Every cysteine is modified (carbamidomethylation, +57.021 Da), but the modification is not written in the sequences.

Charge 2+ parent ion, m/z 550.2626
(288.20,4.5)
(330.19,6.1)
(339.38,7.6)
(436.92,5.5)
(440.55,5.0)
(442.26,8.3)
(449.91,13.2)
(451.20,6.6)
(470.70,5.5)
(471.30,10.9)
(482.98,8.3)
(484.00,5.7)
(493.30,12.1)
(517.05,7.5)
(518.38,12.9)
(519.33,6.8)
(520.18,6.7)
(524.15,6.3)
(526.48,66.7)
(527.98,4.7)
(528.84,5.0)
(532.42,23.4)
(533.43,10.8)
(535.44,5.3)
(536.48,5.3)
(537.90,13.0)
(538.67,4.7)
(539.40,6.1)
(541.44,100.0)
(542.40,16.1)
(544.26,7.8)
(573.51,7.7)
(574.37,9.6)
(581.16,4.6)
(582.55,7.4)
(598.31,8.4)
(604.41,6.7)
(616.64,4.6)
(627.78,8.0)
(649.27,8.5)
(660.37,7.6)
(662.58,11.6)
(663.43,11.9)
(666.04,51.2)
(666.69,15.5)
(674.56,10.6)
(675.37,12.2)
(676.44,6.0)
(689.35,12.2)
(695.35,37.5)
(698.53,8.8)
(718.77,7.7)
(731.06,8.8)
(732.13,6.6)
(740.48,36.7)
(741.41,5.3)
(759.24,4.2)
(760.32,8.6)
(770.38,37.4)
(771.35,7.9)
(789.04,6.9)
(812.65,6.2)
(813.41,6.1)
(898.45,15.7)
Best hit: NSQGDFYIR (0.98)
Share of listed intensity explained: 27% | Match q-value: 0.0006 | From protein: EGF-containing fibulin-like extracellular matrix protein 2 (EFEMP2, O95967) | Position in protein: 382-390 | Taxon: Homo sapiens | Cleavage: one end was not made by the enzyme | Order not fixed by the main ion series: G4-D5, I8-R9
Marked peaks:
(288.20,4.5) [y2]
(330.19,6.1) [b3]
(339.38,7.6) [?]
(436.92,5.5) [?]
(440.55,5.0) [?]
(442.26,8.3) [?]
(449.91,13.2) [y7^2]
(451.20,6.6) [y3]
(470.70,5.5) [?]
(471.30,10.9) [?]
(482.98,8.3) [?]
(484.00,5.7) [?]
(493.30,12.1) [y8^2]
(517.05,7.5) [?]
(518.38,12.9) [?]
(519.33,6.8) [?]
(520.18,6.7) [?]
(524.15,6.3) [?]
(526.48,66.7) [?]
(527.98,4.7) [?]
(528.84,5.0) [?]
(532.42,23.4) [?]
(533.43,10.8) [?]
(535.44,5.3) [?]
(536.48,5.3) [?]
(537.90,13.0) [?]
(538.67,4.7) [?]
(539.40,6.1) [?]
(541.44,100.0) [precursor-H2O^2]
(542.40,16.1) [?]
(544.26,7.8) [?]
(573.51,7.7) [?]
(574.37,9.6) [?]
(581.16,4.6) [?]
(582.55,7.4) [?]
(598.31,8.4) [y4]
(604.41,6.7) [?]
(616.64,4.6) [?]
(627.78,8.0) [?]
(649.27,8.5) [b6]
(660.37,7.6) [?]
(662.58,11.6) [?]
(663.43,11.9) [?]
(666.04,51.2) [?]
(666.69,15.5) [?]
(674.56,10.6) [?]
(675.37,12.2) [?]
(676.44,6.0) [?]
(689.35,12.2) [?]
(695.35,37.5) [?]
(698.53,8.8) [?]
(718.77,7.7) [?]
(731.06,8.8) [?]
(732.13,6.6) [?]
(740.48,36.7) [?]
(741.41,5.3) [?]
(759.24,4.2) [?]
(760.32,8.6) [?]
(770.38,37.4) [y6]
(771.35,7.9) [y6 M+1]
(789.04,6.9) [?]
(812.65,6.2) [?]
(813.41,6.1) [?]
(898.45,15.7) [y7]

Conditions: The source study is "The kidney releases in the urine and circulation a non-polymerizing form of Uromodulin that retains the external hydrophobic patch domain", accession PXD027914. The sample originates from Homo sapiens. Sample details: method: Orbitrap Fusion Lumos, trypsin digest, CID. Digested with trypsin. Fragment ions were generated by CID. Fragment tolerance: 0.5 m/z.